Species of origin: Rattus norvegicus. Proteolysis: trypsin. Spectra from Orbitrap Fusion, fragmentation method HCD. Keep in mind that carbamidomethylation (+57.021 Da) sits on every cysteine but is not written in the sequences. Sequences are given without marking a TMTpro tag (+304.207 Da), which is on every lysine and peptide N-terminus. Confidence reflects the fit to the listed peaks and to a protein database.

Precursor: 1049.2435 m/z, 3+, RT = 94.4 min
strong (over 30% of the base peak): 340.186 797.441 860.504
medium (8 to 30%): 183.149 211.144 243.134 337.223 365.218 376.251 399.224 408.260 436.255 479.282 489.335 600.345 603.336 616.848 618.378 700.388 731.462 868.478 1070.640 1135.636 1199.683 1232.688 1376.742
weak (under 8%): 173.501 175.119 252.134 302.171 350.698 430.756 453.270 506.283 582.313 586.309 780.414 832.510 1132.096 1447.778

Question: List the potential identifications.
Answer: ALELEPLELEGSLAGSPPGLAPPPPPHR - almost certain, 99%

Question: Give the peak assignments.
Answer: {"y1": 175.119, "int PL-CO": 183.149, "int PL": 211.144, "int LE": 243.134, "int PPG": 252.134, "y5++": 302.171, "int LEP": 340.186, "y6++": 350.698, "int PPGL": 365.218, "b1": 376.251, "y7++": 399.224, "int PPGLA": 436.255, "int LEPL": 453.270, "b2": 489.335, "y4": 506.283, "int PLELE": 582.313, "y5-NH3": 586.309, "y5": 603.336, "y12++": 616.848, "b3": 618.378, "y6": 700.388, "b4": 731.462, "y7-NH3": 780.414, "y7": 797.441, "a5": 832.510, "b5": 860.504, "y8": 868.478, "b7": 1070.640, "y11": 1135.636, "b8": 1199.683, "y12": 1232.688, "y14": 1376.742, "y15": 1447.778}

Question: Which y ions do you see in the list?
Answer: y1, y4, y5, y6, y7, y8, y11, y12, y14 and y15.

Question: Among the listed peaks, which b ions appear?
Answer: b1, b2, b3, b4, b5, b7 and b8.

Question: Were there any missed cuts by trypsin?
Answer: There are none.